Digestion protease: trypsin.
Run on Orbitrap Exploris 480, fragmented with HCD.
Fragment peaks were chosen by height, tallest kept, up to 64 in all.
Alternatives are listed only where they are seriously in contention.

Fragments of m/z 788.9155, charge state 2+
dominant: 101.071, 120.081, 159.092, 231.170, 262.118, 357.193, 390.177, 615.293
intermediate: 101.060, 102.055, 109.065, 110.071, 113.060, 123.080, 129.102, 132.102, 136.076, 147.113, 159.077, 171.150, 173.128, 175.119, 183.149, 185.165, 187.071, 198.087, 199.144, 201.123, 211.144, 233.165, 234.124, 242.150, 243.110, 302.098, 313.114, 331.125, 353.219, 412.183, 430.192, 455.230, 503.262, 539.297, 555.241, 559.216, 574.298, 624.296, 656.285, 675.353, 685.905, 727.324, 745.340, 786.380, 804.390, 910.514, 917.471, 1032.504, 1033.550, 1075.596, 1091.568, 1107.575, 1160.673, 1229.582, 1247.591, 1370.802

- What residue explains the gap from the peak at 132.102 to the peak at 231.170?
  That is a gap of 99.068, so it matches valine (V) (residue mass 99.068).

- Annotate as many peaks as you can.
  101.071 -> immonium Q | 102.055 -> immonium E | 120.081 -> immonium F | 132.102 -> y1+ | 231.170 -> y2+ | 234.124 -> a2+ | 262.118 -> b2+ | 313.114 -> int DNT-H2O | 331.125 -> int DNT | 390.177 -> b3+ | 430.192 -> int DNTV | 503.262 -> b4+ | 574.298 -> b5+ | 675.353 -> b6+ | 786.380 -> b7-H2O+ | 804.390 -> b7+ | 917.471 -> b8+ | 1032.504 -> b9+ | 1229.582 -> b11-H2O+ | 1247.591 -> b11+

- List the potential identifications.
  FNQLATEIDNTVVL
Conf.: 99%

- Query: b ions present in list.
  b2, b3, b4, b5, b6, b7, b8, b9 and b11.

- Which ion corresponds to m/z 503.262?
  mz=503.262; ion=b4+; description=the first 4 residues (FNQL), charge 1+